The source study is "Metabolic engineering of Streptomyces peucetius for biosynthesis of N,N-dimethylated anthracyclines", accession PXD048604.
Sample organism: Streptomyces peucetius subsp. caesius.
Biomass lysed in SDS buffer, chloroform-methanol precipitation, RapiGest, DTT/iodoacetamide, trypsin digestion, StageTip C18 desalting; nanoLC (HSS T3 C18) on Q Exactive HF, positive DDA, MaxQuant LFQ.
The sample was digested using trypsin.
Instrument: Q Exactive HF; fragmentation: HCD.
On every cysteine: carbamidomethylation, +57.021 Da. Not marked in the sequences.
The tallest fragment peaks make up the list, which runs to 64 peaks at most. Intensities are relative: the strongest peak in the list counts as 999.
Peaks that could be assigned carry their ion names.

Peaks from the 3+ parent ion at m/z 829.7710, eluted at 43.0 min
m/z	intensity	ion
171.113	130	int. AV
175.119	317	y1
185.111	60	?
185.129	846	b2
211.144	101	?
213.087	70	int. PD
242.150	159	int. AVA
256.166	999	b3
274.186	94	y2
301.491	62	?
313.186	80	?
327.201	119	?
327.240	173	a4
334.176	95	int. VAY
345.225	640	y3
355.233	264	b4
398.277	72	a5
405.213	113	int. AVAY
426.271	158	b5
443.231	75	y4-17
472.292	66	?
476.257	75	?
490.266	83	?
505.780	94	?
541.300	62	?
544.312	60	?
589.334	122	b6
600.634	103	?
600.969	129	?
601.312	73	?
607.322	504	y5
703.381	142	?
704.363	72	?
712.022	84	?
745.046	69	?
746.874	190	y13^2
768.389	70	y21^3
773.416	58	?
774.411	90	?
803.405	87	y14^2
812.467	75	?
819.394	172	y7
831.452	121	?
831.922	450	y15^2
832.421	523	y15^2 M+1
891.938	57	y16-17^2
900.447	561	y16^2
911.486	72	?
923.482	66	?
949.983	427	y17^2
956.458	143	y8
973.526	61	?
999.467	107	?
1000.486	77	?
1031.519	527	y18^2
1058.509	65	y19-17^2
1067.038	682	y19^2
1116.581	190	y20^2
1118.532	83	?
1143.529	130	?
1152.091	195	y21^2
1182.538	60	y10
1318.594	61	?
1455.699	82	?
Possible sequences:
1) ALAVAYVHGLGPRPEHPDFDAVR: 0.99
Chemical formula: C113H171N33O31 | Calculated mass: 2486.2819 Da | Precursor error: +3.7 ppm | Share of listed intensity explained: 78% | Precursor neutral mass: 2486.291 Da